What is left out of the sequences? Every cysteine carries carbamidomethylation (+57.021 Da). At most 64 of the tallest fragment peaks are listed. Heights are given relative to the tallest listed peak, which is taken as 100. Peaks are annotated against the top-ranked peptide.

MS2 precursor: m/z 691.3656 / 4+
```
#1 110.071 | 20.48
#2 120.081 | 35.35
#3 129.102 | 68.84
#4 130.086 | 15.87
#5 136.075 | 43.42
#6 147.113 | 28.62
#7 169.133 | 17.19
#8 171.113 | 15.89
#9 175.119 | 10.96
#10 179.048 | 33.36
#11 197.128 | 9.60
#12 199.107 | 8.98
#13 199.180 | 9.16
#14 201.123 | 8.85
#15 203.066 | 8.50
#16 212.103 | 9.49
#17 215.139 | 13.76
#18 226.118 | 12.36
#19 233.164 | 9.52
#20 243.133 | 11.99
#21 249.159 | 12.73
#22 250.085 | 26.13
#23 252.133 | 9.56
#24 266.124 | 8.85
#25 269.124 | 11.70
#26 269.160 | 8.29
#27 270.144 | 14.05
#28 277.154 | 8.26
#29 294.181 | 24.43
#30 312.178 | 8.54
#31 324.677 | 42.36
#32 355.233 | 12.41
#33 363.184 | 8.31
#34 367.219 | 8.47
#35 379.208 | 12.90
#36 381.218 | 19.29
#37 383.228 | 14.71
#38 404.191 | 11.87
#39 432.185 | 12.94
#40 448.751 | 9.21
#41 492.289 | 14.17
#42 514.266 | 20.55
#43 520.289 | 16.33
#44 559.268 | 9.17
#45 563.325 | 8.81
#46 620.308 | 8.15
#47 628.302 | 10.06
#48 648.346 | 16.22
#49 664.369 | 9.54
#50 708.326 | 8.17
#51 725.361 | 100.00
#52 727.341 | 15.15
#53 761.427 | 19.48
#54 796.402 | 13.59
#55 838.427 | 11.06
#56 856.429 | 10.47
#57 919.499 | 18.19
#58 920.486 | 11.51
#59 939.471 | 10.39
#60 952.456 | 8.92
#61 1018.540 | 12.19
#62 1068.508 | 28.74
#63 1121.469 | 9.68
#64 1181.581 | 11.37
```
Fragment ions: 147.11 = y1 +K | 294.18 = y2 +F | 514.27 = y4 +GY | 628.30 = y5 +N | 725.36 = y6 +P | 363.18 = y6++ | 197.13 = b2 +VP | 129.10 = y1-H2O | 130.09 = y1-NH3 | 277.15 = y2-NH3 | 169.13 = a2 | 252.13 = internal-PTA-H2O | 269.12 = internal-PNG | 270.14 = internal-PTA | 379.21 = internal-IHQ | 383.23 = internal-PTAI | 432.19 = internal-PNGY | 492.29 = internal-IHQL | 520.29 = internal-PTAIH | 648.35 = internal-PTAIHQ | 110.07 = Imm-H | 120.08 = Imm-F | 136.08 = Imm-Y
Best candidate: VPTAIHQLYLDSN[Deamidated]KIETIPNGYFK
Certainty: low
Runners-up: VPTAIHQ[Deamidated]LYLDSNKIETIPNGYFK - very low
Too few site-determining ions to place the modification firmly.
Source protein: Prolargin (PRELP, P51888)

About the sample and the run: The sample material stems from Homo sapiens. The sample: clinical group: histologically normal; time: adult; material: ovary; extract: basic reversed-phase peptide fractionation; method: basic reversed-phase fractionation, LTQ Orbitrap Elite; fraction: 23. Peptides were produced with trypsin as the protease. The technique used to fragment the peptides was HCD.